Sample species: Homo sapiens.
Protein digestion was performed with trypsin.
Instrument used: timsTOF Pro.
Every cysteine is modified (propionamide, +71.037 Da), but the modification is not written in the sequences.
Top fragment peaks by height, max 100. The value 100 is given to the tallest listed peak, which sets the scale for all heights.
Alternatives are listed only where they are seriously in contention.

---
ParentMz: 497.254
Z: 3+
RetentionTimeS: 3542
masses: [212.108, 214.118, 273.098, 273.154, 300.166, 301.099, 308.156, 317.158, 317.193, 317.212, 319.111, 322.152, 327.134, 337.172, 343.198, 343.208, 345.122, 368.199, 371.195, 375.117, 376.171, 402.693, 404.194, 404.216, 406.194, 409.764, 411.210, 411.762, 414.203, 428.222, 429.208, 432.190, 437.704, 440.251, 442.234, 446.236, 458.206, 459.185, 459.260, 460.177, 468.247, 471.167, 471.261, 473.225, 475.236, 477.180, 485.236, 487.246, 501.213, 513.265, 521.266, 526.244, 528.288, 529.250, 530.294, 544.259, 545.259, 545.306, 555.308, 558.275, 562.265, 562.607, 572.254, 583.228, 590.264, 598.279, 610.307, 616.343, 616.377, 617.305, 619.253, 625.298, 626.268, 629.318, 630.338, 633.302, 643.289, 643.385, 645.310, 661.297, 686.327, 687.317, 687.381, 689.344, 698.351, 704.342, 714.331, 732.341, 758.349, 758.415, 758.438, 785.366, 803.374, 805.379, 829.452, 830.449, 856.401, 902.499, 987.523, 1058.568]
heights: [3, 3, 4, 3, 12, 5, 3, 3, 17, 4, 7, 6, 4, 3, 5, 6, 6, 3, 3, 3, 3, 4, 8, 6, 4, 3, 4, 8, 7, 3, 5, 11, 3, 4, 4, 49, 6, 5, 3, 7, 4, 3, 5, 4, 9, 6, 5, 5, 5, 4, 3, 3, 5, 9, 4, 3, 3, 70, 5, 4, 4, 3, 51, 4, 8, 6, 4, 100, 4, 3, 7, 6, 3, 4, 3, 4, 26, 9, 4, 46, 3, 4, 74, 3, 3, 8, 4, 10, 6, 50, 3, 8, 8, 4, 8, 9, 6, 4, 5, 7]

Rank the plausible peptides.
{"CSGIASAAAAAVEAAR": 0.99}

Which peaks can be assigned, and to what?
  317.193 y3
  446.236 y4
  545.306 y5
  273.154 y5++
  616.343 y6
  687.381 y7
  758.415 y8
  829.452 y9
  987.523 y11
  1058.568 y12
  319.111 b3
  432.190 b4
  590.264 b6
  661.297 b7
  732.341 b8
  803.374 b9
  300.166 y3-NH3
  428.222 y4-H2O
  429.208 y4-NH3
  371.195 y8-NH3++
  442.234 y10-NH3++
  521.266 y12-NH3++
  301.099 b3-H2O
  572.254 b6-H2O
  643.289 b7-H2O
  714.331 b8-H2O
  785.366 b9-H2O
  856.401 b10-H2O
  404.194 a4
  562.265 a6
  633.302 a7
  704.342 a8
  214.118 int. AAA
  343.198 int. IASA

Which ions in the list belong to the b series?
b3, b4, b6, b7, b8 and b9.